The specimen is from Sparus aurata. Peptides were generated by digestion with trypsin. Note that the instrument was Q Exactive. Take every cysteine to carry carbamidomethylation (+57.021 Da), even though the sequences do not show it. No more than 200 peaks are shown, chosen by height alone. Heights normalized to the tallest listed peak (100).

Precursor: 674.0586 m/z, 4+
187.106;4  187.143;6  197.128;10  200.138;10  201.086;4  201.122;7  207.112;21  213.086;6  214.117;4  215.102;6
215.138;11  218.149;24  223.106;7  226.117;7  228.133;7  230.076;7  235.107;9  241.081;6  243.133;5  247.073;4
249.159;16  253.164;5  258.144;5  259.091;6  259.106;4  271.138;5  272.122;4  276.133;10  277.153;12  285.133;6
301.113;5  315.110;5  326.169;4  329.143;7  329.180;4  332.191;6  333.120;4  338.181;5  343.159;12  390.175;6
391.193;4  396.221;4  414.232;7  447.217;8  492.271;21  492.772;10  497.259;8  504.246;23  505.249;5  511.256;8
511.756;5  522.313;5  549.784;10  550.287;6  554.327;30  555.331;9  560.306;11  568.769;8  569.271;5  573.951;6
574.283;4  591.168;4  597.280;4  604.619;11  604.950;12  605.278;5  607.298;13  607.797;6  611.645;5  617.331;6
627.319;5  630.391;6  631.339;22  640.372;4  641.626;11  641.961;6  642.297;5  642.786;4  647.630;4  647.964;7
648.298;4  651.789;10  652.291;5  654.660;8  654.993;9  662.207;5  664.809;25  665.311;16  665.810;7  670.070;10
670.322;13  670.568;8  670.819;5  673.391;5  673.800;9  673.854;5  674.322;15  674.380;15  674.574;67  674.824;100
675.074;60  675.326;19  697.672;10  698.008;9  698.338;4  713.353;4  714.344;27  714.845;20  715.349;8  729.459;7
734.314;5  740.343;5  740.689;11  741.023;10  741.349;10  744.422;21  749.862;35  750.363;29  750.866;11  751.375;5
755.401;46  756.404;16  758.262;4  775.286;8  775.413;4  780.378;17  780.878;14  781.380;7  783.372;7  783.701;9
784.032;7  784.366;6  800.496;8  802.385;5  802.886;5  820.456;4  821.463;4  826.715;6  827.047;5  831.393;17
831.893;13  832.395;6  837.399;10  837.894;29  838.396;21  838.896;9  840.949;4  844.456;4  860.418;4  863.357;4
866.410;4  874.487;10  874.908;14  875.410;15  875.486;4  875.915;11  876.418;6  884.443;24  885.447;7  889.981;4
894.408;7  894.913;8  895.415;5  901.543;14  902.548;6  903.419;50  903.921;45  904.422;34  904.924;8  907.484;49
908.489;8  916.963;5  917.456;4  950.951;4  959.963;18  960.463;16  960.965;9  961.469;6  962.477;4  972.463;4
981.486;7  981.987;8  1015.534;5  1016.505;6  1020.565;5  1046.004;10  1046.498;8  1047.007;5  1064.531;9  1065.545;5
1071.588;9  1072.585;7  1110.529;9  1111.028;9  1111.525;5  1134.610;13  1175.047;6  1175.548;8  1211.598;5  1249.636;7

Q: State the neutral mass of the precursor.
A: In daltons, 2692.205, from (m/z − 1.00728) × 4.

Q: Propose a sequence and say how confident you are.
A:
  MDDNDALLGSYAVDDDSRIHVTDR [0.99]

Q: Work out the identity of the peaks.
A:
y16++: 903.419
y16++ isotope: 903.921
y13++: 749.862
y16++ 2nd isotope: 904.422
y13++ isotope: 750.363
y12++: 714.344
y11++: 664.809
y8++: 492.271
y12++ isotope: 714.845
y17++: 959.963
y14++: 831.393
y11++ isotope: 665.311
y17++ isotope: 960.463
y15++ isotope: 875.410
y15++: 874.908
y14++ isotope: 831.893
y10++: 607.298
y13++ 2nd isotope: 750.866
y15++ 2nd isotope: 875.915
y9++: 549.784
y8++ isotope: 492.772
y17++ 2nd isotope: 960.965
y16++ 3rd isotope: 904.924
b7: 775.286
y12++ 2nd isotope: 715.349
y16-H2O++ isotope: 894.913
y16-H2O++: 894.408
y11++ 2nd isotope: 665.810
y9++ isotope: 550.287
y10++ isotope: 607.797
y17++ 3rd isotope: 961.469
y18++: 1016.505
y15++ 3rd isotope: 876.418
y14++ 2nd isotope: 832.395
b6: 662.207
internal-HVT: 338.181
internal-LGS: 258.144
y5: 627.319
internal-NDA: 301.113
y13++ 3rd isotope: 751.375
y16-H2O++ 2nd isotope: 895.415
b2: 247.073
b5: 591.168
y17-H2O++: 950.951
b7-NH3: 758.262
y3: 391.193
Likely also present: LRQLEDEHNGLREQLEEEEEAK (4+, m/z 674.33): y2 218.149, y5 605.278, b5 640.372, y6 734.314, b6 755.401, y7 863.357, b7 884.443